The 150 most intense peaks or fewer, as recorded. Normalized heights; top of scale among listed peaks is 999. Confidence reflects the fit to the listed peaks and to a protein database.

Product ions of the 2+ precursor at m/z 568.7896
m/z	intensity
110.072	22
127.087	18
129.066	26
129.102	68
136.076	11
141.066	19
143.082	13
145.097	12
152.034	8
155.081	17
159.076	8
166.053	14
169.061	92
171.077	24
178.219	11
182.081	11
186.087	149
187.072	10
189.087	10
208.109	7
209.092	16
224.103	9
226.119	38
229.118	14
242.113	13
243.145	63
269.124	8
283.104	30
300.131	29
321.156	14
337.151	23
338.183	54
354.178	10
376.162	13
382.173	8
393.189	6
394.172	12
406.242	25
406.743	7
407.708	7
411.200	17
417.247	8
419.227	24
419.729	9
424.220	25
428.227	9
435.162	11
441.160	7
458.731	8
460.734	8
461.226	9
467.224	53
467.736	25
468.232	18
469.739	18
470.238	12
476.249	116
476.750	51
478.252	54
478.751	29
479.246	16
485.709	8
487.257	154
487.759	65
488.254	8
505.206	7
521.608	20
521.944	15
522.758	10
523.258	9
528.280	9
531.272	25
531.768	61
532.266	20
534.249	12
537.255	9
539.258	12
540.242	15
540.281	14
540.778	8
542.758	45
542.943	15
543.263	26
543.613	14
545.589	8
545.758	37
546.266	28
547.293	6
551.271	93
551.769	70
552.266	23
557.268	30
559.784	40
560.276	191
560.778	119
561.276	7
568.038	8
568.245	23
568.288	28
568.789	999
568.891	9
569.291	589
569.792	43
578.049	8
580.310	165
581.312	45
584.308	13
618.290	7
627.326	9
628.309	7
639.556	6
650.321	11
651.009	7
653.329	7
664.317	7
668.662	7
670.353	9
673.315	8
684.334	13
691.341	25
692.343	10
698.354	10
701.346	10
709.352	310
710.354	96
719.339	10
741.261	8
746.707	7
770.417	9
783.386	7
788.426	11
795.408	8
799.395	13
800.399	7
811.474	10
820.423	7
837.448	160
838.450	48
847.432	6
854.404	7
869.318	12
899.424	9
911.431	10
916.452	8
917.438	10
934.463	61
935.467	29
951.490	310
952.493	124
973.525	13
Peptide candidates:
  GQNKELERY: 0.99
Mods: none
Molecular formula: C48H77N15O17
Theoretical neutral mass: 1135.5622 Da
Cleavages seen: 8 of 8
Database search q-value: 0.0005
Source protein: Phosphatidylcholine translocator ABCB4 (ABCB4, P21439)
Residues: 271-279
Precursor neutral mass: 1135.565 Da
Stretches of unproven order: none
Explained peaks:
mz,ion
182.081,y(1)
338.183,y(2)
467.224,y(3)
580.310,y(4)
709.352,y(5)
837.448,y(6)
419.227,y(6)++
951.490,y(7)
476.249,y(7)++
540.281,y(8)++
186.087,b(2)
300.131,b(3)
428.227,b(4)
557.268,b(5)
670.353,b(6)
799.395,b(7)
478.252,b(8)++
321.156,y(2)-NH3
691.341,y(5)-H2O
820.423,y(6)-NH3
934.463,y(7)-NH3
467.736,y(7)-NH3++
531.272,y(8)-H2O++
531.768,y(8)-NH3++
169.061,b(2)-NH3
283.104,b(3)-NH3
411.200,b(4)-NH3
539.258,b(5)-H2O
540.242,b(5)-NH3
653.329,b(6)-NH3
469.739,b(8)-NH3++
559.784,p-H2O++
560.276,p-NH3++
568.789,p++
243.145,internal-NK
528.280,internal-ELER
136.076,imm. Y
419.729,y(6)++ isotope
468.232,y(3) isotope
470.238,b(8)-NH3++ isotope
476.750,y(7)++ isotope
478.751,b(8)++ isotope
532.266,y(8)-NH3++ isotope
540.778,y(8)++ isotope
560.778,p-NH3++ isotope
561.276,p-NH3++ 2nd isotope
569.291,p++ isotope
569.792,p++ 2nd isotope
581.312,y(4) isotope
692.343,y(5)-H2O isotope
710.354,y(5) isotope
800.399,b(7) isotope
838.450,y(6) isotope
935.467,y(7)-NH3 isotope
952.493,y(7) isotope

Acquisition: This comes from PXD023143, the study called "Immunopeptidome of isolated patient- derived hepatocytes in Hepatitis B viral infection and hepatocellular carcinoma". The sample originates from Homo sapiens. Protease: none. Recorded with HCD fragmentation (instrument: Orbitrap Fusion Lumos).